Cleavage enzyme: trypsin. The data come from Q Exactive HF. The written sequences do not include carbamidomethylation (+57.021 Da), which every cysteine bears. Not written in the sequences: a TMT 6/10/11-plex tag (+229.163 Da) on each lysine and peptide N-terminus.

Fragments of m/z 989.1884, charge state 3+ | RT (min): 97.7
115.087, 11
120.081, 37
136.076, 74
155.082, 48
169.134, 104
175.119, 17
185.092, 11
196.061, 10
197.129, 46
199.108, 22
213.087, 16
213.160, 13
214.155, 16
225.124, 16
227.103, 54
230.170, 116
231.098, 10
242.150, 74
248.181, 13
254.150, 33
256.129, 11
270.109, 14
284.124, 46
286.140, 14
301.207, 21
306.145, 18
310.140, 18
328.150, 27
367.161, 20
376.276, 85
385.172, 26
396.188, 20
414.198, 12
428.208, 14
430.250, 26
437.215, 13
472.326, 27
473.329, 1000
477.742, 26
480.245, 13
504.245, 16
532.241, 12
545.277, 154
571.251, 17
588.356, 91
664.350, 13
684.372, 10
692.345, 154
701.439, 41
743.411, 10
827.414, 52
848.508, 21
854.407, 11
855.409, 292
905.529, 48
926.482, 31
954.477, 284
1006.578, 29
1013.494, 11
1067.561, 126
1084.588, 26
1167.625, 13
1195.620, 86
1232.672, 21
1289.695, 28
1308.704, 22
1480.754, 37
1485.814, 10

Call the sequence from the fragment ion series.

The precursor ion (m/z 989.1884, charge 3+) has a neutral mass of 2964.543 Da.

From a start of water plus a proton (19.018), the y ions read from the C-terminal end:
y1 376.276: +357.258 = K(+229.16)
y2 473.329: +97.053 = P
y3 588.356: +115.027 = D
y4 701.439: +113.083 = L/I
y5 848.508: +147.069 = F
y6 905.529: +57.021 = G
y7 1006.578: +101.049 = T
y9 1232.672: +226.094 = perhaps E + P (order unknown)
y10 1289.695: +57.023 = G
y12 1485.814: +196.119 = perhaps P + V (order unknown)
From the final y ion to the whole peptide (MH+): 1479.74 = a gap that this step does not resolve

From the N-terminus, the b series, with one proton (1.007) as its origin:
b1 301.207: +300.200 = A with the terminal +229.16
b2 430.250: +129.043 = E
b3 545.277: +115.027 = D
b4 692.345: +147.068 = F
b5 855.409: +163.064 = Y
b6 954.477: +99.068 = V
b7 1067.561: +113.084 = L/I
b8 1195.620: +128.059 = Q
b9 1308.704: +113.084 = L/I
b11 1480.754: +172.050 = perhaps D + G (order unknown)

Partial sequence: AEDFYVLQL<172.050><196.119>G<226.094>TGFLDPK. Read L as L or I.

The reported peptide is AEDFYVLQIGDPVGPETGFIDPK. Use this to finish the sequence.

172.050 Da is GD, whose residues add up to 172.048.
196.119 Da is PV, whose residues add up to 196.121.
226.094 Da is PE, whose residues add up to 226.095.
Its calculated mass is 2964.553 Da, and the precursor gives 2964.543.

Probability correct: 99%
Peaks accounted for: 473.33: y2+, 855.41: b5+, 954.48: b6+, 545.28: b3+, 692.35: b4+, 1067.56: b7+, 230.17: whole tag, 169.13: int(PV-CO), 588.36: y3+, 1195.62: b8+, 376.28: y1+, 242.15: int(LQ), 136.08: imm. Y, 227.10: int(PE), 827.41: a5+, 155.08: int(GP), 905.53: y6+, 284.12: int(GPE), 197.13: int(PV), 701.44: y4+, 1480.75: b11+, 120.08: imm. F, 254.15: int(PVG), 926.48: a6+, 1006.58: y7+, 1289.70: y10+, 328.15: int(PET), 385.17: int(GPET), 430.25: b2+, 199.11: int(PE-CO), 1308.70: b9+, 301.21: b1+, 1232.67: y9+, 848.51: y5+, 310.14: int(PET-H2O), 306.15: int(TGF), 213.09: int(DP), 214.16: int(LQ-CO), 270.11: int(GDP), 286.14: int(IGD), 664.35: a4+, 213.16: int(VL), 1167.63: a8+, 480.25: int(PVGPE), 414.20: int(QIGD), 532.24: int(PETGF), 185.09: int(DP-CO), 1485.81: y12+, 231.10: int(ET), 743.41: y12++